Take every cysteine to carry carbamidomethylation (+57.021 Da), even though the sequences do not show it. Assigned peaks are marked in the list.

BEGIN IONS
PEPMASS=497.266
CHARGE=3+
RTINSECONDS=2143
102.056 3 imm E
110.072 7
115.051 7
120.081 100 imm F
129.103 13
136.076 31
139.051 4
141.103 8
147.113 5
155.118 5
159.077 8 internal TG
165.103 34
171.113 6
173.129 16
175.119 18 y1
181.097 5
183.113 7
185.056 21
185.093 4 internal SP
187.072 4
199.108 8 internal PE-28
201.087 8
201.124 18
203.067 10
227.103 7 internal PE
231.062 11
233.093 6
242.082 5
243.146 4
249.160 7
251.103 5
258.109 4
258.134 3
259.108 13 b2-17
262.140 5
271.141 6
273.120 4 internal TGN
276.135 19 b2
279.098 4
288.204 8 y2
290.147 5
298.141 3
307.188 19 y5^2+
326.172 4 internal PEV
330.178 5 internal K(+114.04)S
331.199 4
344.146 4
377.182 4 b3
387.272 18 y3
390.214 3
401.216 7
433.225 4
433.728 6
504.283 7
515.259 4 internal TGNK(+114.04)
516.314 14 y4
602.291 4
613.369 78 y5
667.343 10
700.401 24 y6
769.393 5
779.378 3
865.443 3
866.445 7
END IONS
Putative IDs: {"FQTGNK(+114.04)SPEVLR": "99%"}
Modifications: a diglycine remnant of ubiquitin on K6
Molecular formula: C64H104N20O21
Calculated monoisotopic mass: 1488.7685 Da
Matched intensity: 51%
Cleavages seen: 8 of 11
Taxon: Homo sapiens

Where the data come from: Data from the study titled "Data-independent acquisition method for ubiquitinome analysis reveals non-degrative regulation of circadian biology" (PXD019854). Organism(s): Homo sapiens. Recorded for this sample: strain: U2OS; material: cells; treatment: MG132 (proteasome inhibitor); dose: 10 µM; time: 4 h; medium: DMEM with 10% fetal bovine serum; extract: diGly (K-ε-GG) antibody enrichment; fraction: pool P2. Digest: trypsin. Note that the data were acquired on Q Exactive with HCD fragmentation.